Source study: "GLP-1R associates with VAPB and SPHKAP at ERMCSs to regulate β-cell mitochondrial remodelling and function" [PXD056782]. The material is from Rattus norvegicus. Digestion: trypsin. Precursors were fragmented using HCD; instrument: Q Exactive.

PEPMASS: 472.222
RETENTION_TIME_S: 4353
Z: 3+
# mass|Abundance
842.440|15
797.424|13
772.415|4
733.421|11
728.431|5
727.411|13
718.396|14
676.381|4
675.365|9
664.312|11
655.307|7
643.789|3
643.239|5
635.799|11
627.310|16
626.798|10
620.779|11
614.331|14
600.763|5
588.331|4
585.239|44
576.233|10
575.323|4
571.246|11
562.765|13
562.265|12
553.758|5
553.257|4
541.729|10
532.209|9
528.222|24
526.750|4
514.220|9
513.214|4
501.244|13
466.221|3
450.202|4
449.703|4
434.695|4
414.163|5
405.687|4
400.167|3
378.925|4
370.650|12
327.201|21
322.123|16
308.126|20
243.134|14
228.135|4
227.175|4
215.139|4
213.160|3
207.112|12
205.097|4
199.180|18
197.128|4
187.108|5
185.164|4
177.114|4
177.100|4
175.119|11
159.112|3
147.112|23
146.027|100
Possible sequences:
  SGFALEPSVENVK with a calcium ion in place of two protons (+37.947 Da) (unlocalised) [90%]
Source protein: Protein phosphatase 1B (Ppm1b, P35815); Residues: 91-103; Organism: Rattus norvegicus; Precursor neutral mass: 1413.644 Da
Annotation:
147.112 → y1+
588.331 → y5+
675.365 → y6+
772.415 → y7+
526.750 → y9++
562.265 → y10++
635.799 → y11++
664.312 → y12++
643.239 → b6+
553.257 → y10-H2O++
553.758 → y10-NH3++
626.798 → y11-H2O++
655.307 → y12-H2O++
466.221 → precursor-H2O+++
562.765 → y10++ M+1